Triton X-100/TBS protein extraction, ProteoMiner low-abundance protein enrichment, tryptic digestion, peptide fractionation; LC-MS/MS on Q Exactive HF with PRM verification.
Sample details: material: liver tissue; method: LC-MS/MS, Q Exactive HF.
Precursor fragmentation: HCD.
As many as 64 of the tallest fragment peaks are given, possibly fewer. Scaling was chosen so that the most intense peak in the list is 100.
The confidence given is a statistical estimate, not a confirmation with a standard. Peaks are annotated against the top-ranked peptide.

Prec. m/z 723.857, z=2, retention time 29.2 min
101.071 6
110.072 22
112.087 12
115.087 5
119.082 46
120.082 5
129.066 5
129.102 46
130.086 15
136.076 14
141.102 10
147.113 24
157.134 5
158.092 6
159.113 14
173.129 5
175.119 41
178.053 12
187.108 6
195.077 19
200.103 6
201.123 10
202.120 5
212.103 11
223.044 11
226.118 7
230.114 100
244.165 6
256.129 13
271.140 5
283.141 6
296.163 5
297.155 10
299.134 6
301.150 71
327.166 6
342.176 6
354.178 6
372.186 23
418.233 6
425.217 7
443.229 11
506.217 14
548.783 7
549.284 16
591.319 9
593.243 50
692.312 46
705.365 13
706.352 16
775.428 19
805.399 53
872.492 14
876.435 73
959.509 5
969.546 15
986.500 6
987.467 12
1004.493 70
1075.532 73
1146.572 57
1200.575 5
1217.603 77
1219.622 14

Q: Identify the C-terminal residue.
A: Arginine, i.e. R.

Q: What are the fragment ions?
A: 101.07 = imm(Q), 112.09 = imm(R-NH3), 158.09 = y1-NH3, 159.11 = internal VS-CO, 175.12 = y1, 187.11 = internal VS, 200.10 = internal QA, 202.12 = a2, 212.10 = b2-H2O, 230.11 = b2, 271.14 = internal QAA, 283.14 = b3-H2O, 301.15 = b3, 342.18 = internal QAAA, 354.18 = b4-H2O, 372.19 = b4, 425.22 = b5-H2O, 443.23 = b5, 506.22 = y4, 593.24 = y5, 692.31 = y6, 805.40 = y7, 876.44 = y8, 987.47 = y9-NH3, 1004.49 = y9, 1075.53 = y10, 1146.57 = y11, 1200.58 = y12-NH3, 1217.60 = y12

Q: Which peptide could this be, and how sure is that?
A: TQAAAQALVSNGC[+57.0215]R, probability 99%

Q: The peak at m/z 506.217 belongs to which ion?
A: m/z 506.217 is y4: the last 4 residues (NGCR), charge 1+.

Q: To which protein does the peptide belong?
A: (3R)-3-hydroxyacyl-CoA dehydrogenase (HSD17B8, Q92506), residues 135 to 148.

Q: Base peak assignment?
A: m/z 230.114 corresponds to b2, i.e. the first 2 residues (TQ), charge 1+.

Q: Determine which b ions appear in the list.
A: b2, b3, b4 and b5.